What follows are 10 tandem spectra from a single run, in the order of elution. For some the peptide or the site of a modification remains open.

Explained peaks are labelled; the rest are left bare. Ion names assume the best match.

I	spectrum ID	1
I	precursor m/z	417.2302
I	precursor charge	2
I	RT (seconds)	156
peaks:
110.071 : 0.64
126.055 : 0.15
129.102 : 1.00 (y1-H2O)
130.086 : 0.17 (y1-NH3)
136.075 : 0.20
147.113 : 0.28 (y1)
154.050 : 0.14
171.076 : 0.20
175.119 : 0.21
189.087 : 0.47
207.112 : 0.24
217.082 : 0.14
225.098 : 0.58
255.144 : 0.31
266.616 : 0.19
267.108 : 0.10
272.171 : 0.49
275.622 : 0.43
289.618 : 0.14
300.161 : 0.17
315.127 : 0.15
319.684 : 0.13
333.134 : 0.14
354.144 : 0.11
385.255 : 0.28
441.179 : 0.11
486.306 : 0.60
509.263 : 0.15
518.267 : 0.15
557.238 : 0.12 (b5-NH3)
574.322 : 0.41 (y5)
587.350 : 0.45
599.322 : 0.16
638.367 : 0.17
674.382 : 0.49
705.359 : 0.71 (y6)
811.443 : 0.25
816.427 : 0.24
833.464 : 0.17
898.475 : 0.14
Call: KMAENIK
Reliability: 0.75
Measured neutral mass: 832.446 Da
Probably mixed in: SEHSHSTTLPR (3+), giving y1 = 175.119 | b2 = 217.082 | y2 = 272.171 | y3 = 385.255 | y4 = 486.306 | y5 = 587.350 | y6 = 674.382 | y7 = 811.443 | y8 = 898.475

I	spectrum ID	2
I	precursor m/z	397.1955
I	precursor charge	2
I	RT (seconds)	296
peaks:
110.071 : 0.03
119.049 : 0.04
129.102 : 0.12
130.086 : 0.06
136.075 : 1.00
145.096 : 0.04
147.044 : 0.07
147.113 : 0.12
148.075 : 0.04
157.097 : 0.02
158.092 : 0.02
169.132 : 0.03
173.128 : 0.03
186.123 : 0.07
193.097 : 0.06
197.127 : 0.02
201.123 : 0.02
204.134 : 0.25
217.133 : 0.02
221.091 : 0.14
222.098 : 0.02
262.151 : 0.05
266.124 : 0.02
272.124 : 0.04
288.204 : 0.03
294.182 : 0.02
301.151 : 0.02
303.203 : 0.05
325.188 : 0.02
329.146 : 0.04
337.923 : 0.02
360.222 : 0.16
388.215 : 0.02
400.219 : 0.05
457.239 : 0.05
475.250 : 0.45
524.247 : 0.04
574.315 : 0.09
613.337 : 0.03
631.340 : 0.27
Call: unidentified
Measured neutral mass: 792.376 Da

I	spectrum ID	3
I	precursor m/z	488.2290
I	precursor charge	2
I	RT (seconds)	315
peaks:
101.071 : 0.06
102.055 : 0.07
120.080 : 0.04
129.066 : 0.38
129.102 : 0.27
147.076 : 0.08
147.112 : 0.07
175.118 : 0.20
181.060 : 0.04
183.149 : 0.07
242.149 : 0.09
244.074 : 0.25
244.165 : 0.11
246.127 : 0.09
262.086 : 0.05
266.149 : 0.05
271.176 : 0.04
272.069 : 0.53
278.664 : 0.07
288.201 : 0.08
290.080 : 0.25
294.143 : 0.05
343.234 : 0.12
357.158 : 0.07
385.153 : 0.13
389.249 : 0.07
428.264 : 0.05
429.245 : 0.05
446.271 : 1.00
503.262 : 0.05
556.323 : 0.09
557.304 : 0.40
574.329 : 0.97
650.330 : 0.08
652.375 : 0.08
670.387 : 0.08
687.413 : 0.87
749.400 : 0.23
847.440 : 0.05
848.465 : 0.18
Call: unidentified
Measured neutral mass: 974.443 Da

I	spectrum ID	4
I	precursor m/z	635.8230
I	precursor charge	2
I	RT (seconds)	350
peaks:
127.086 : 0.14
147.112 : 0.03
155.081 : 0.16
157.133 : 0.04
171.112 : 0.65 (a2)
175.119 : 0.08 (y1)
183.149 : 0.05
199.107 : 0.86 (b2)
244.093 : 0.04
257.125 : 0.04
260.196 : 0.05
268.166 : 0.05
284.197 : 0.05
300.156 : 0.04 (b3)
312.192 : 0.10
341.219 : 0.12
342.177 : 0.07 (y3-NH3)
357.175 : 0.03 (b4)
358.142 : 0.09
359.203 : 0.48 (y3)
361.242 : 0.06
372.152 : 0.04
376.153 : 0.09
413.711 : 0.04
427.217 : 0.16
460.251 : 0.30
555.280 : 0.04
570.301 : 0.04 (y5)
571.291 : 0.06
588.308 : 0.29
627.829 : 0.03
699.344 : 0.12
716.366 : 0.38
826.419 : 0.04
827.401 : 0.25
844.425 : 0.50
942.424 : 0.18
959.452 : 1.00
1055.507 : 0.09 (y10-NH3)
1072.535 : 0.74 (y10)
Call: TPTGEKSPNSPR
Reliability: 0.40
Measured neutral mass: 1269.631 Da

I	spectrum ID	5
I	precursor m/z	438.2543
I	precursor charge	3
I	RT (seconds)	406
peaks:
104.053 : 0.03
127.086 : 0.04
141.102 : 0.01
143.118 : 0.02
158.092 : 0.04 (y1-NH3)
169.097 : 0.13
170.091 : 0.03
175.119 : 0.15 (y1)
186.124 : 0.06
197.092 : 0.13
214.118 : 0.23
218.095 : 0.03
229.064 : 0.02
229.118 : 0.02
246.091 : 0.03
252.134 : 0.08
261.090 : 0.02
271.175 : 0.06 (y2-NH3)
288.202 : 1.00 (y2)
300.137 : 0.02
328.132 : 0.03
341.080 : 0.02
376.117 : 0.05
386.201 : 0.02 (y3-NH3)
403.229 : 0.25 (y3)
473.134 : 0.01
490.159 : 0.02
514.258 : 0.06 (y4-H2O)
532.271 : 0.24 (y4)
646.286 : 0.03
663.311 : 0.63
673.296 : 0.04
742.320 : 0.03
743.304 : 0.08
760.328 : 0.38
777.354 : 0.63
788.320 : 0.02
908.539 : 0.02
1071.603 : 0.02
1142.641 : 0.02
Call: EPLIISKEDIR
Reliability: 0.80
Measured neutral mass: 1311.741 Da

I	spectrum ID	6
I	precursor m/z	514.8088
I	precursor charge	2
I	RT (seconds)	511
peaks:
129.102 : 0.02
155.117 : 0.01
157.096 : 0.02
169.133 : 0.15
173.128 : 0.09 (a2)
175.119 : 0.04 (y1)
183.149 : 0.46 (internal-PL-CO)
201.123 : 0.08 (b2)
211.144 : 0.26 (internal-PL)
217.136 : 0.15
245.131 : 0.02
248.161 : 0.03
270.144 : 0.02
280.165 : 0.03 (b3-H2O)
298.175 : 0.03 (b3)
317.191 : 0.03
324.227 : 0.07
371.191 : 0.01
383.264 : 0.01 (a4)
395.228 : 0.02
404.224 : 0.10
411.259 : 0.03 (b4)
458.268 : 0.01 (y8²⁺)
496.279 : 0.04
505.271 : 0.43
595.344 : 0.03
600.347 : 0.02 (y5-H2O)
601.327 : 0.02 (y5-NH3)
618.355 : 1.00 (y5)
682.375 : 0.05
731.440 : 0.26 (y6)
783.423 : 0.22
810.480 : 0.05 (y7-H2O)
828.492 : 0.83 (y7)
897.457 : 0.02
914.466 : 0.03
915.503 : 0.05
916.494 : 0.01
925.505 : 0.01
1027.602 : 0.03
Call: ISPLVKDTR
Reliability: 0.85
Molecular formula: C45H81N13O14
Precursor mass error: +0.4 ppm
Explained intensity: 67%
Measured neutral mass: 1027.603 Da
Probably mixed in: IMTSVTFTK (2+), giving b2 = 245.131 | y2 = 248.161 | y3 = 395.228 | y4 = 496.279 | y5 = 595.344 | y6 = 682.375 | y7 = 783.423 | y8 = 914.466

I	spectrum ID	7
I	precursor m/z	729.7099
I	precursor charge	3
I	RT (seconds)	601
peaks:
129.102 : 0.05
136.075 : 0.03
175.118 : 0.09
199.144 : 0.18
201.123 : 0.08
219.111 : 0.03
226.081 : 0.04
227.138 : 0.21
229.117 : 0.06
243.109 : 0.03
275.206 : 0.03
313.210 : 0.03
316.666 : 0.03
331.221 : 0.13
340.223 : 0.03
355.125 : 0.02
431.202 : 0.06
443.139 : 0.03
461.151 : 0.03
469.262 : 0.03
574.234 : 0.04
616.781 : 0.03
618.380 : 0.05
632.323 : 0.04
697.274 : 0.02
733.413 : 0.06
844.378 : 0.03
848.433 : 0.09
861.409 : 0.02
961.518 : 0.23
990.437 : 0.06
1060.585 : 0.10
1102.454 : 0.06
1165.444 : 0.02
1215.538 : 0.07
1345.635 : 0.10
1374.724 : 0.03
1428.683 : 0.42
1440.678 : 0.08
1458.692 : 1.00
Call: unknown
Measured neutral mass: 2186.108 Da

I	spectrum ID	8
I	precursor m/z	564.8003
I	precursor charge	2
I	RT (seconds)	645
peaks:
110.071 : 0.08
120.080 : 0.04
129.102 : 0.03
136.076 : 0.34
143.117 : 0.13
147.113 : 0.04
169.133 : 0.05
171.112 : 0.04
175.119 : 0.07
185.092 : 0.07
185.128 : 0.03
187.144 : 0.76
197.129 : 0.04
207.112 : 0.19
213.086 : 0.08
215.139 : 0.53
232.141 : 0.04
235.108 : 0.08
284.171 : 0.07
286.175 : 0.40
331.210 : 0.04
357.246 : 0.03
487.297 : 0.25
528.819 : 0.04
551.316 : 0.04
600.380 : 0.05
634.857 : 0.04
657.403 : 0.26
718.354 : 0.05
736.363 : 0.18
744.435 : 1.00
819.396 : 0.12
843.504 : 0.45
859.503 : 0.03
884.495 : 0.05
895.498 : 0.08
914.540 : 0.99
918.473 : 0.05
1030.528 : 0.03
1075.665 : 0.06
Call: unknown
Measured neutral mass: 1127.586 Da

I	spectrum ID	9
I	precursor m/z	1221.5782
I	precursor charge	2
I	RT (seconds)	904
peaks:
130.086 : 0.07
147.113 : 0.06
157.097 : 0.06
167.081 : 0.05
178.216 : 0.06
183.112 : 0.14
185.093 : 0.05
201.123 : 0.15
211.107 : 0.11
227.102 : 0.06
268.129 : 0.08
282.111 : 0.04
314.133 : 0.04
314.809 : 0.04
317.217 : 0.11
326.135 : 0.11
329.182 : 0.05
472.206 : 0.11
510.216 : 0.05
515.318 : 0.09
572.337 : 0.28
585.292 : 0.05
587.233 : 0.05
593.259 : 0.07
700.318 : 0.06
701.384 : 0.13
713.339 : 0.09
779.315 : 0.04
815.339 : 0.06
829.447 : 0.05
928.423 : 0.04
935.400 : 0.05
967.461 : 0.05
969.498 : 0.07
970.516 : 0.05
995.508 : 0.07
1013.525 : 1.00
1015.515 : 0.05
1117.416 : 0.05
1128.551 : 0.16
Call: no reliable match
Measured neutral mass: 2441.142 Da

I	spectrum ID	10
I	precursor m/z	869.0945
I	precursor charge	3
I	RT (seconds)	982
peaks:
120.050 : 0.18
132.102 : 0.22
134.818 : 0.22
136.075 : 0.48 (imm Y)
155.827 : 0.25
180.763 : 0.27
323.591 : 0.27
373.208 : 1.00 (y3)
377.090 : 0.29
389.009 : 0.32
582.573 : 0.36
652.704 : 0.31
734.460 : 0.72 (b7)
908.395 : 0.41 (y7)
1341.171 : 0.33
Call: SILGHILPEAMVC(cam)YLENYEPEK
Reliability: 0.60
Measured neutral mass: 2604.262 Da

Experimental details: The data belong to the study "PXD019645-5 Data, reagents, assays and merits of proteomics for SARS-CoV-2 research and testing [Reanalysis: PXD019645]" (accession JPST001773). Digest: trypsin. The instrument was Orbitrap Fusion Lumos.